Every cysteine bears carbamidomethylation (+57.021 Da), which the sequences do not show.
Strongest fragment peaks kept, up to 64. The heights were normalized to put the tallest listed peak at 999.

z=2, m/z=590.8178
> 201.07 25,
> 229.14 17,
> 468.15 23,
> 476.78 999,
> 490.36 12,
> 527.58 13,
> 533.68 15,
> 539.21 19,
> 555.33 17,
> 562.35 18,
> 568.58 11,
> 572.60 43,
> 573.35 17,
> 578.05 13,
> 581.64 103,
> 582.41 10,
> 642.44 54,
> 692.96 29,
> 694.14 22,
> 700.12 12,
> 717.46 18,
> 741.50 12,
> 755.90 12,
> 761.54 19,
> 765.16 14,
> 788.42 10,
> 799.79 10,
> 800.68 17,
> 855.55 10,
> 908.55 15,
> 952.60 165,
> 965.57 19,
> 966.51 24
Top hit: DIPNVSESALK(+8) (prob. 0.99)
PTMs: a heavy SILAC label on K11
Formula: C44[13C]6H85N11[15N]2O19
Calculated monoisotopic mass: 1179.6227 Da
Error: -1.4 ppm
Matched intensity: 74%
Bond coverage: 2 of 10
Organism: Staphylococcus aureus
Measured neutral mass: 1179.621 Da
Residues whose order the peaks leave open: D1-I2, P3-V5, S6-K11
Peak identities:
y6	642.44
y9	952.60
y9++	476.78
a2	201.07
prec-H2O++	581.64

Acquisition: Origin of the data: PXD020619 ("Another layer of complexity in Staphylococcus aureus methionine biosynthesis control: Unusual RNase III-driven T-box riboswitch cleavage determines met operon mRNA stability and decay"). Derived from Staphylococcus aureus subsp. aureus str. Newman. Proteins were subjected to digestion with trypsin. The fragmentation method was CID. Fragment tolerance: 0.5 m/z.